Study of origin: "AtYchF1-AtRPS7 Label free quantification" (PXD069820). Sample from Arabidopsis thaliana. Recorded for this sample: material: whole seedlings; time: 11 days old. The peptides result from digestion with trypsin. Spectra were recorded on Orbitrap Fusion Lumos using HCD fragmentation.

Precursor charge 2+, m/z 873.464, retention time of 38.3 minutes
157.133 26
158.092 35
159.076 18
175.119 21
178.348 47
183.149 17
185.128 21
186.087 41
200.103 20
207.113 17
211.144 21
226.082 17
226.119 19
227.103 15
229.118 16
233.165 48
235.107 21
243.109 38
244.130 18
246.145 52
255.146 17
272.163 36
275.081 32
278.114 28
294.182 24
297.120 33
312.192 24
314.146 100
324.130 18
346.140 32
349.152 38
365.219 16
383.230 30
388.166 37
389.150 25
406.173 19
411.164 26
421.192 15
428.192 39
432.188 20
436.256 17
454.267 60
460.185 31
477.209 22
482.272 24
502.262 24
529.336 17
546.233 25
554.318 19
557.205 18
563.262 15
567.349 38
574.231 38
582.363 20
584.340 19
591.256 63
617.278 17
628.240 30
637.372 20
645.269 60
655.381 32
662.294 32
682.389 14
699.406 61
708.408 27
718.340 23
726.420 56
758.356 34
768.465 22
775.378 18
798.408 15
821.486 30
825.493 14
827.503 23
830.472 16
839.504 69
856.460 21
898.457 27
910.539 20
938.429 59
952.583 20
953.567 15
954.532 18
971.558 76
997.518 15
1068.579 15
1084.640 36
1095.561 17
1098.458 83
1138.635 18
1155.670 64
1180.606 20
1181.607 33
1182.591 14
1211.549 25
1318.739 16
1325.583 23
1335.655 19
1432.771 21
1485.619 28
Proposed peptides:
  NAQNYAIGSKPLTAALN, firm
Explained intensity: 43%
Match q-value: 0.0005
Observed mass: 1744.913 Da
What each peak is:
246.15 y2
699.41 y7
827.50 y8
971.56 y10
1084.64 y11
1155.67 y12
1318.74 y13
1432.77 y14
186.09 b2
314.15 b3
428.19 b4
591.26 b5
662.29 b6
775.38 b7
229.12 y2-NH3
584.34 y6-H2O
682.39 y7-NH3
954.53 y10-NH3
1138.64 y12-NH3
297.12 b3-NH3
411.16 b4-NH3
574.23 b5-NH3
645.27 b6-NH3
758.36 b7-NH3
158.09 a2
563.26 a5
226.12 TAA-H2O internal
244.13 TAA internal
294.18 PLT-H2O internal
312.19 PLT internal
349.15 NYA internal
383.23 PLTA internal
406.17 QNY internal
454.27 PLTAA internal
477.21 AQNY internal
567.35 PLTAAL internal